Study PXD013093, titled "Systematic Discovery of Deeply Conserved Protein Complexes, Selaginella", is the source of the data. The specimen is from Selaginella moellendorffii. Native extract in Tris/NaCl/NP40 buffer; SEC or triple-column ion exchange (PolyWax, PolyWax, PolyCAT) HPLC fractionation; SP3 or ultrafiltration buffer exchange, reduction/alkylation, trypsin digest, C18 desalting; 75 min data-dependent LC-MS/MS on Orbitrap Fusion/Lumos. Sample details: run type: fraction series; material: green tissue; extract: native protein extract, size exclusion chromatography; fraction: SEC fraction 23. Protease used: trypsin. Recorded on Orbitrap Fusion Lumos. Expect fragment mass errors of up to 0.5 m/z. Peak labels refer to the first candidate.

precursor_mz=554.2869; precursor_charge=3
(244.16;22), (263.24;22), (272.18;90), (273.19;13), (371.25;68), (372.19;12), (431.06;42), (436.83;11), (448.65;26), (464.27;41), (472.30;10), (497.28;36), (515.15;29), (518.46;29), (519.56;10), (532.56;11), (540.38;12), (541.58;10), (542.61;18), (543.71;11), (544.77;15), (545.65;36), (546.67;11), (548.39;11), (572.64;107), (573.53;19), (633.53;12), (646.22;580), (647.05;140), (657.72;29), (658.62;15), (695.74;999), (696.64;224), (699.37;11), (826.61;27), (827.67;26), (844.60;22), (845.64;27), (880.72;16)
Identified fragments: 572.64 = y9^2, 646.22 = y10^2, 431.06 = y10^3, 497.28 = y12^3, 371.25 = b4, 518.46 = b5, 244.16 = a3, 272.18 = y2 or b3, 695.74 = y11^2 or b12^2, 372.19 = b4 M+1, 519.56 = b5 M+1
Candidate peptides:
1. DGVVFDRPNEFLPR (prob. 0.99)
Theoretical neutral mass: 1659.8369 Da; Precursor mass error: +1.2 ppm; Share of listed intensity explained: 70%; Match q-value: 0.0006; Protein match: etheroleic acid synthase (CYP74J1, D8T6U4); Taxon: Selaginella moellendorffii; Residues whose order the peaks leave open: D1-G2, D6-R14